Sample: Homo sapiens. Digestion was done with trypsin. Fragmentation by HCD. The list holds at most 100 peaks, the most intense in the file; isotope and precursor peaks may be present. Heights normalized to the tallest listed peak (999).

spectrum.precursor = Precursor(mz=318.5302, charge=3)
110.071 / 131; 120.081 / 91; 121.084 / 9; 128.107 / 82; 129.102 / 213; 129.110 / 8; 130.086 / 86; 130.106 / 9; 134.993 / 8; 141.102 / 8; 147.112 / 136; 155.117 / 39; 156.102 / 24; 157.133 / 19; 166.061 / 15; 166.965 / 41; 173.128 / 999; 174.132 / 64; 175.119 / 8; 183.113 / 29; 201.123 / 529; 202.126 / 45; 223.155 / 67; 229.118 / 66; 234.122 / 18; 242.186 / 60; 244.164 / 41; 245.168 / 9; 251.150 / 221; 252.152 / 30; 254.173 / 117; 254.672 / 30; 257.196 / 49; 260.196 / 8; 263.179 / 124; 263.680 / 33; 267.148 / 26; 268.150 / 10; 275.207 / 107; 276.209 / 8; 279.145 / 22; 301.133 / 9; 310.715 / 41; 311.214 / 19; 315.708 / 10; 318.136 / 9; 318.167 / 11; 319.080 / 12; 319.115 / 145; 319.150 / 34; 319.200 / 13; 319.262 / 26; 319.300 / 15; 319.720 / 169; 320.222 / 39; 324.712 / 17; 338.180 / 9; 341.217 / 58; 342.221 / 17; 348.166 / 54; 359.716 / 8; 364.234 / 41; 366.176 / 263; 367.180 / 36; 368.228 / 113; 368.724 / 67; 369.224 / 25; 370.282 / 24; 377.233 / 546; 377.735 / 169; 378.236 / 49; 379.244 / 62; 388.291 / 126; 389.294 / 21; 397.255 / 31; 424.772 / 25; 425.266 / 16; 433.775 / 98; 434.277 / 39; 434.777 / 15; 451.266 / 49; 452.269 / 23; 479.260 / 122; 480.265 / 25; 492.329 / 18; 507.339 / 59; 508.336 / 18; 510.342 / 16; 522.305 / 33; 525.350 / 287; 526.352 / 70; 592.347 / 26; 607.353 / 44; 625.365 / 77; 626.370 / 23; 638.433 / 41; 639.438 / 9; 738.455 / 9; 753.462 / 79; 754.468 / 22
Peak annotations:
147.112  y1
275.207  y2
388.291  y3
525.350  y4
263.179  y4 2+
638.433  y5
753.462  y6
377.233  y6 2+
433.775  y7 2+
201.123  b2
129.102  y1-H2O
130.086  y1-NH3
257.196  y2-H2O
370.282  y3-H2O
507.339  y4-H2O
368.228  y6-H2O 2+
368.724  y6-NH3 2+
424.772  y7-H2O 2+
425.266  y7-NH3 2+
183.113  b2-H2O
173.128  a2
223.155  internal IH-CO
229.118  internal ID
242.186  internal LK
251.150  internal IH
364.234  internal IHL
366.176  internal DIH
379.244  internal HLK
479.260  internal IDIH
492.329  internal IHLK
110.071  Imm-H
130.106  y1-H2O M+1
174.132  a2 M+1
202.126  b2 M+1
252.152  internal IH M+1
263.680  y4 2+ M+1
276.209  y2 M+1
367.180  internal DIH M+1
369.224  y6-NH3 2+ M+1
377.735  y6 2+ M+1
378.236  y6 2+ M+2
389.294  y3 M+1
434.277  y7 2+ M+1
434.777  y7 2+ M+2
480.265  internal IDIH M+1
526.352  y4 M+1
639.438  y5 M+1
754.468  y6 M+1
Call: SIDIHLKK (prob. 0.99)
Mods: none
Theoretical neutral mass: 952.5706 Da
Mass error: -1.9 ppm
Matched intensity: 76%